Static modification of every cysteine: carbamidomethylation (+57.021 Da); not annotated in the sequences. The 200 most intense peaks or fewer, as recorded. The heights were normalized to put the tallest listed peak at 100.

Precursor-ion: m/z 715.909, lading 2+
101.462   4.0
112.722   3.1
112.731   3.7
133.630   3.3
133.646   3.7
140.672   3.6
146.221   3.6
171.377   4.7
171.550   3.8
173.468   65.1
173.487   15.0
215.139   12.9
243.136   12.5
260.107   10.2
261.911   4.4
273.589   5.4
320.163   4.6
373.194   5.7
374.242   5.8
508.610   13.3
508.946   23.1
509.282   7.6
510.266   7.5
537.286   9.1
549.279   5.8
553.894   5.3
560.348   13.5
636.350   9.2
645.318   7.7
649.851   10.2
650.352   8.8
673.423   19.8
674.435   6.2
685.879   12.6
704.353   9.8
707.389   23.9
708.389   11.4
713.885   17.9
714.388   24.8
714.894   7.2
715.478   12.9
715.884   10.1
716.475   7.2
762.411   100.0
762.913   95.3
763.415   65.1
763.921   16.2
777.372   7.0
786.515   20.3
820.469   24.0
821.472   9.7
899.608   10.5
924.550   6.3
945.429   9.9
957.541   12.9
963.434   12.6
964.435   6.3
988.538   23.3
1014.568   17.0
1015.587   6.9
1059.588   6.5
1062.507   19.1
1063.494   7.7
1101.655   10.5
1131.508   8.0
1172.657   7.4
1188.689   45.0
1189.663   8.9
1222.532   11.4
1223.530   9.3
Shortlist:
#1 IESSDLILSVGGLK - confident
Calculated mass: 1429.8028 Da | Explained intensity: 18% | Bonds covered: 7 of 13 | Protein match: Pyruvate decarboxylase (pdc202, B6K2U3) | Location: 281-294 | Measured neutral mass: 1429.803 Da | Order taken from the database: I1-E2, S4-D5, S9-V10, G11-K14
Labelled peaks: 215.139 a2, 243.136 b2, 374.242 y4, 560.348 y6, 645.318 b6, 673.423 y7, 707.389 precursor-NH3++, 786.515 y8, 899.608 y9, 1101.655 y11, 1188.689 y12
Probable second peptide in the scan: EAGVHPGEWVCIPGAGGGLGHLAVQYAR (4+), giving 537.286 y4, 636.350 y5, 820.469 y7, 963.434 b9, 1062.507 b10, 1222.532 b11

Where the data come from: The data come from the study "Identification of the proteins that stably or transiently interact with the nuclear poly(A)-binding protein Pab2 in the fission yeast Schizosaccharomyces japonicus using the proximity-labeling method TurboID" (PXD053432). Organism(s): Schizosaccharomyces japonicus. The sample: material: vegetative cells; genotype: parental strain (untagged); treatment: no bait (parental control); extract: streptavidin enrichment of biotinylated proteins. Peptides were generated by digestion with trypsin. Peptides were fragmented with HCD and the spectra were recorded on Orbitrap Fusion.